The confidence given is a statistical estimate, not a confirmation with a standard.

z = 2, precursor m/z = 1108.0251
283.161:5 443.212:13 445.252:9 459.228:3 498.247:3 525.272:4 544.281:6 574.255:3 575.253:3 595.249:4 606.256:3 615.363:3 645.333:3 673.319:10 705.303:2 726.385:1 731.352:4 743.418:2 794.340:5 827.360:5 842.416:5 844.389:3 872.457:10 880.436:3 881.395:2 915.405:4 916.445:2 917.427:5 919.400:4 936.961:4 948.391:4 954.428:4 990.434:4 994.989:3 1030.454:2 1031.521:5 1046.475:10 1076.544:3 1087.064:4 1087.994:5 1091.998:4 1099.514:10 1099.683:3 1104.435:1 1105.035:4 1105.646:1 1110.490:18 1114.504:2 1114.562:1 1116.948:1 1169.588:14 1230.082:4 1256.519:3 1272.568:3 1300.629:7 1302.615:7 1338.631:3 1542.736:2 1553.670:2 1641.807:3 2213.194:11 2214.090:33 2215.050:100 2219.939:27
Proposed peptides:
1. IDDVMVGNAMPEAEQGLNVGR (near certain)
Modified residues: none; Molecular formula: C91H151N27O33S2; Precursor mass error: -2.4 ppm; Share of listed intensity explained: 48%; Bonds covered: 11 of 20
Fragment matches: b4 = 443.212 | y4 = 445.252 | b5 = 574.255 | y6 = 615.363 | a6 = 645.333 | b6 = 673.319 | y7-NH3 = 726.385 | y7 = 743.418 | b8-NH3 = 827.360 | b8 = 844.389 | y8 = 872.457 | b10 = 1046.475 | parent-NH3++ = 1099.514 | y11 = 1169.588 | b12 = 1272.568 | y12 = 1300.629 | y15 = 1542.736 | y16 = 1641.807 | parent = 2215.050

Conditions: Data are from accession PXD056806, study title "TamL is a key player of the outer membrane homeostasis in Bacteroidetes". The sample under study is from Flavobacterium johnsoniae. The sample: medium: CYE medium. Protease for the digest: trypsin. Instrument of acquisition: timsTOF Pro.